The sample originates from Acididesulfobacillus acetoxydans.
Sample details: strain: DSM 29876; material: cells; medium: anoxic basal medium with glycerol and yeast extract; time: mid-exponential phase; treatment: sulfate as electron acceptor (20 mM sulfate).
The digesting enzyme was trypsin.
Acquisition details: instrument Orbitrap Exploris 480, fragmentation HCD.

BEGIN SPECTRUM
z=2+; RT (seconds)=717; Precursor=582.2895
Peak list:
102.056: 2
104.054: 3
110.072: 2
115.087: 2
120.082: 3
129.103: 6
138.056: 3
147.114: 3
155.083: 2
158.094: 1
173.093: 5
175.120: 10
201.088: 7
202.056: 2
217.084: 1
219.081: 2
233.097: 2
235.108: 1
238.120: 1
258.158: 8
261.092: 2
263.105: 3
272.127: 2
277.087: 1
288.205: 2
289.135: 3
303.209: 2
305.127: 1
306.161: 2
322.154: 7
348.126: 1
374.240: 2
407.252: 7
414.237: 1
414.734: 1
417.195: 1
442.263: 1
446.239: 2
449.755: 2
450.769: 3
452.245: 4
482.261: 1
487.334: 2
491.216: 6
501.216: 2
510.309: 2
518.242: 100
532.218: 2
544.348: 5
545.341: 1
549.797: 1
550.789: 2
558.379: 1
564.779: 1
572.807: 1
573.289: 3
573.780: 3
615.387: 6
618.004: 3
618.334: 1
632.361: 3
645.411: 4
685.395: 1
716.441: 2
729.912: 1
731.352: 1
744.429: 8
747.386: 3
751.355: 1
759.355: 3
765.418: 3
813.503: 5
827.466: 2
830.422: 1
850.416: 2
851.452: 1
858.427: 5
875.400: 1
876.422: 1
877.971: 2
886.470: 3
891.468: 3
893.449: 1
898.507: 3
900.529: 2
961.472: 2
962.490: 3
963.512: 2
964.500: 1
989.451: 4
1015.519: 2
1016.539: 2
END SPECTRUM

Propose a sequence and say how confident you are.
MERDNLVMR
P(correct): 99%

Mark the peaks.
- y1 +R, 175.120
- y2 +M, 306.161
- y5 +NLV, 632.361
- y6 +D, 747.386
- y7(2+) +R, 452.245
- b2 +ME, 261.092
- b3 +R, 417.195
- b4 +D, 532.218
- b6 +NL, 759.355
- b7 +V, 858.427
- b8 +M, 989.451
- y1-17, 158.094
- y2-17, 289.135
- y7-17, 886.470
- y8-17, 1015.519
- a2, 233.097
- a6, 731.352
- a7, 830.422
- a8, 961.472
- parent-18(2+), 573.289
- parent-17(2+), 573.780
- imm(E), 102.056
- imm(M), 104.054

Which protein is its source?
PspA/IM30 family (DEACI_2451, A0A8S0WGD1), residues 148 to 156.

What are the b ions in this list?
b2, b3, b4, b6, b7 and b8.

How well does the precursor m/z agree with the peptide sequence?
The expected m/z is 582.2866, making the error +4.9 ppm.

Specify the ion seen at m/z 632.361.
At m/z 632.361: y5, corresponding to the last 5 residues (NLVMR), charge 1+.